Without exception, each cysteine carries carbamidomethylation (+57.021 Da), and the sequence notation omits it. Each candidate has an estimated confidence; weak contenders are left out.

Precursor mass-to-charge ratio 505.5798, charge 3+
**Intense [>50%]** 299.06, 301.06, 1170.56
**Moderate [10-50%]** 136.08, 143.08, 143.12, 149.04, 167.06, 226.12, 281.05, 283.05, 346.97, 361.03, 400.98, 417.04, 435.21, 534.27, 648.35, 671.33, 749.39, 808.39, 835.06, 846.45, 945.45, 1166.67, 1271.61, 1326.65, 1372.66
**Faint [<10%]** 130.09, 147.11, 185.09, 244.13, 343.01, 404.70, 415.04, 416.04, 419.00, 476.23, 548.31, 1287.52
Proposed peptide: AATTPQHHHVMER
Conf.: near certain, 99%
Modified residues: none
Chemical formula: C63H99N23O19S
Backbone bonds with an ion: 8 of 12
Taxon: Trichoplusia ni
Fragment ions:
b2: 143.08
b3-H2O: 226.12
b3: 244.13
y6++: 404.70
y3: 435.21
y4: 534.27
y5: 671.33
y6: 808.39
y7: 945.45
y9: 1170.56
y10: 1271.61
y11: 1372.66

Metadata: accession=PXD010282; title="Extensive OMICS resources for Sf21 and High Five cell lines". The study covers Spodoptera frugiperda and Trichoplusia ni. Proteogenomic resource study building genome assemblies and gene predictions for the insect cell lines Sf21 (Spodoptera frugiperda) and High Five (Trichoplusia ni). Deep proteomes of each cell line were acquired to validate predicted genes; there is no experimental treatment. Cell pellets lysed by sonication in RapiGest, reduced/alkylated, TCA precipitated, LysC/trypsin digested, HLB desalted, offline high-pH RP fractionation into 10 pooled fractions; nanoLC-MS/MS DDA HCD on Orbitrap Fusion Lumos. Recorded for this sample: strain: High Five; material: cells; extract: tryptic peptides, high pH reversed-phase prefractionated; method: MaxQuant Andromeda peak list, HCD FTMS. Protease used: trypsin. Note that fragments of known charge are reported as if singly charged.